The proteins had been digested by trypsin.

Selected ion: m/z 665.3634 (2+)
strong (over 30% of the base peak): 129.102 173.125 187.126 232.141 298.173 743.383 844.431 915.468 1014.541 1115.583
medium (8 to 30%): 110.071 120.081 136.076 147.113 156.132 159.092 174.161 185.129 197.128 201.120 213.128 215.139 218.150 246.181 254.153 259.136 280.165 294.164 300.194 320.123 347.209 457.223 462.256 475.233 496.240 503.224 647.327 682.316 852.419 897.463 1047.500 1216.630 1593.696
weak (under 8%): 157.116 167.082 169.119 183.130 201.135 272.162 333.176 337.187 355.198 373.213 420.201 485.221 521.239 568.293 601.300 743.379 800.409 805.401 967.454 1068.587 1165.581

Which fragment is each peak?
232.141 y2 +GR; 743.383 y6; 844.431 y7 +T; 915.468 y8 +A; 1014.541 y9 +V; 1115.583 y10 +T; 1216.630 y11 +T; 215.139 b2 +IT; 897.463 y8-18; 197.128 b2-18; 298.173 b3-18; 272.162 internal TVA; 159.092 immonium W

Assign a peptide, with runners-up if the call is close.
* ITTVATPWLDGR (99%)